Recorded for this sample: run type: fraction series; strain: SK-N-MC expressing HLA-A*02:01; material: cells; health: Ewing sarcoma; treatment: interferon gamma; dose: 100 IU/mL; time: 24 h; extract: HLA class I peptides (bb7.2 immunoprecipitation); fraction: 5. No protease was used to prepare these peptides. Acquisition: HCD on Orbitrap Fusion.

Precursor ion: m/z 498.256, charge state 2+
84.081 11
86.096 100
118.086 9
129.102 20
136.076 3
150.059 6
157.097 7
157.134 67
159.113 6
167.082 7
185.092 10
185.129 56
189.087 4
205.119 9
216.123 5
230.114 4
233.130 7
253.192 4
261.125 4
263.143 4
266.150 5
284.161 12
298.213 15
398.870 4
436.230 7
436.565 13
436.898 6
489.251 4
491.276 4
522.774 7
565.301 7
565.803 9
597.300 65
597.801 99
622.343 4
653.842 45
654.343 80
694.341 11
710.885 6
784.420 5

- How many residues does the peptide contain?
  The peptide is 9 residues long.

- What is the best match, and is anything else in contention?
  1. STLPYTQSV, 0.99

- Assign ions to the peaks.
  118.086 y1
205.119 y2
694.341 y6
189.087 b2
284.161 b3-18
489.251 precursor-18(2+)
86.096 immonium L/I
136.076 immonium Y